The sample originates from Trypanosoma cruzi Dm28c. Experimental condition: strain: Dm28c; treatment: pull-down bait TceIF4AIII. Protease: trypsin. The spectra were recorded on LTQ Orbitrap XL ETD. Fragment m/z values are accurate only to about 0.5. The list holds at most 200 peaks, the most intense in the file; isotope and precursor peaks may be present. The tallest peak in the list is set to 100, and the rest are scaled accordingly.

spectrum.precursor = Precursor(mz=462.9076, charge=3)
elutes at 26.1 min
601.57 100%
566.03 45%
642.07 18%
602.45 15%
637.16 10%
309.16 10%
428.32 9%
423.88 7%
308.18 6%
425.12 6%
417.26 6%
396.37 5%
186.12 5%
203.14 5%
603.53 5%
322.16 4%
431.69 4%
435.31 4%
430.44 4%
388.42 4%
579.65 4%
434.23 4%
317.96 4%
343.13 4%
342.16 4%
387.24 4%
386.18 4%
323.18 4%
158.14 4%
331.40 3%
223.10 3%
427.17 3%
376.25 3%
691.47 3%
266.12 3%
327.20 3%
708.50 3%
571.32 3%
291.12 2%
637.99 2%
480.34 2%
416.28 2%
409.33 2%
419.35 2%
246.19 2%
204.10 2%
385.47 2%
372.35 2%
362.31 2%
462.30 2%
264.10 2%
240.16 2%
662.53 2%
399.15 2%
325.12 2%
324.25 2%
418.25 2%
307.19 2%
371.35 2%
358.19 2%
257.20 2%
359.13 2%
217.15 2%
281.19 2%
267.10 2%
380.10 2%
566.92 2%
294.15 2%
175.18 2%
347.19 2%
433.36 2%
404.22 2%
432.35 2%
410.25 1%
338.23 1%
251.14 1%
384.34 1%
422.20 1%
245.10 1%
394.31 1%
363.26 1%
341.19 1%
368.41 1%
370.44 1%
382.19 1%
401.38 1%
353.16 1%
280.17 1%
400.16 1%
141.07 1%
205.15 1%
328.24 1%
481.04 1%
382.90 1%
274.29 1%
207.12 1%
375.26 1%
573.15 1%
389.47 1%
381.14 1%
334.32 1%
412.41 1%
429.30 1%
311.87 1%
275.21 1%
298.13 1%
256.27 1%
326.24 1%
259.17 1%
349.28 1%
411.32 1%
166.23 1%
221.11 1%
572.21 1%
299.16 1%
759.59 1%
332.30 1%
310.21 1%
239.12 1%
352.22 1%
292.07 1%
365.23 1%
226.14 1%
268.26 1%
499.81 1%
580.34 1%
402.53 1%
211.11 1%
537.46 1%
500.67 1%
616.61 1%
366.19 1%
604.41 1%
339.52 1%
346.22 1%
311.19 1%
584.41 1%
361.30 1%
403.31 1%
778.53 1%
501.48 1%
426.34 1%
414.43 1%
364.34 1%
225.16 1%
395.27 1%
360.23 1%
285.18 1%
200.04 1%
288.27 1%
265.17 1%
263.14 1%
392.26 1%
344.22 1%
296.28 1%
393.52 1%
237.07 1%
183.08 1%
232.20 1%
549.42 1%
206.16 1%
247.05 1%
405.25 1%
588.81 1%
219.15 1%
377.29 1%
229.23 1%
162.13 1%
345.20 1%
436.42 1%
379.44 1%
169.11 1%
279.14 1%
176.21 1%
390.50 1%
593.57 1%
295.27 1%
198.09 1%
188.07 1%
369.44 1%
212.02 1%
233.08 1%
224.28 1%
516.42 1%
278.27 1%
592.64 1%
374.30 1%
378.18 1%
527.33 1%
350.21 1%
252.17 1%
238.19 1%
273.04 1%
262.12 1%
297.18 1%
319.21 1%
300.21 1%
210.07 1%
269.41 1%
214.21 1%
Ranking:
1) NAAGNLALDSERR: 0.99
Theoretical neutral mass: 1385.7011 Da | Matched intensity: 34% | Cleavages seen: 5 of 12 | Order not fixed by the main ion series: G4-N5, A7-R13
Identified fragments:
b2 186.12
y7^2+ 423.88
b5 428.32
b5 isotope 429.30
y8^2+ 480.34
y10^2+ 566.03
y11^2+ 601.57
y12^2+ 637.16